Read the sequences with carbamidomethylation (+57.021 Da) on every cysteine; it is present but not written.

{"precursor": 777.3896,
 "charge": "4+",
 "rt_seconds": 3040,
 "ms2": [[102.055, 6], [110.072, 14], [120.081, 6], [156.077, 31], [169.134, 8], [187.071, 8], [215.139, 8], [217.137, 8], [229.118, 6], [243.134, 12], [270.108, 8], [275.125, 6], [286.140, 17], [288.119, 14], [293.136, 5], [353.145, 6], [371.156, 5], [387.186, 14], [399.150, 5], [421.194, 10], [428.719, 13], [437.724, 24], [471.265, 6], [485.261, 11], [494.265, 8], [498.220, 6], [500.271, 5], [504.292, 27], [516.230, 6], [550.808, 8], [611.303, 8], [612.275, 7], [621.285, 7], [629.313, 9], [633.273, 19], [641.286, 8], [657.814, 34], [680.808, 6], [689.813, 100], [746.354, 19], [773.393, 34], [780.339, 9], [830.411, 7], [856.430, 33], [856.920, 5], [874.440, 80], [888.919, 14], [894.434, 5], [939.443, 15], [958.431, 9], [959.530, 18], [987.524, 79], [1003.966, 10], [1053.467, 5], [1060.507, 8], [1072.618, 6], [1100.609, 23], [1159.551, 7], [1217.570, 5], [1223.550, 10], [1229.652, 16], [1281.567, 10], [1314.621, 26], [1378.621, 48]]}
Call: SRIFPGDTILETGEVIPPM(ox)KEFPDQHH
Posterior probability: 99%
Runners-up: none in contention
Mods: oxidation on M19
Monoisotopic mass: 3105.5230 Da
Precursor mass error: +2.0 ppm
Intensity explained: 88%
Bond coverage: 15 of 26
From protein: NADH dehydrogenase [ubiquinone] 1 beta subcomplex subunit 6 (NDUFB6, O95139)
Residues: 102-128
Species: Homo sapiens
Order not fixed by the main ion series: S1-F4, P5-D7, G13-V15, P18-E21, P23-D24
Peak identities: 156.077 is y1 | 293.136 is y2 | 421.194 is y3 | 633.273 is y5 | 780.339 is y6 | 1281.567 is y10 | 641.286 is y10 2+ | 1378.621 is y11 | 689.813 is y11 2+ | 746.354 is y12 2+ | 888.919 is y15 2+ | 939.443 is y16 2+ | 1003.966 is y17 2+ | 1060.507 is y18 2+ | 504.292 is b4 | 773.393 is b7 | 874.440 is b8 | 437.724 is b8 2+ | 987.524 is b9 | 494.265 is b9 2+ | 1100.609 is b10 | 550.808 is b10 2+ | 1229.652 is b11 | 275.125 is y2-H2O | 1217.570 is y10-CH4SO | 1314.621 is y11-CH4SO | 657.814 is y11-CH4SO 2+ | 680.808 is y11-H2O 2+ | 856.920 is y15-CH4SO 2+ | 856.430 is b8-H2O | 428.719 is b8-H2O 2+ | 485.261 is b9-H2O 2+ | 959.530 is a9 | 1072.618 is a10 | 187.071 is int GE | 215.139 is int TI | 229.118 is int EV | 243.134 is int LE | 270.108 is int PGD | 286.140 is int GEV | 288.119 is int ETG | 371.156 is int PGDT | 387.186 is int GDTI | 102.055 is imm. E | 110.072 is imm. H | 120.081 is imm. F

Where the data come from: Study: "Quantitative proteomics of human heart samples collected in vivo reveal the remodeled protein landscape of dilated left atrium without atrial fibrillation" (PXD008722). The sample was sourced from Homo sapiens. Sample details: material: right atrium biopsy; clinical group: mitral valve regurgitation; fraction: 10. enzyme=trypsin. The spectra come from Q Exactive, and fragmentation was by HCD.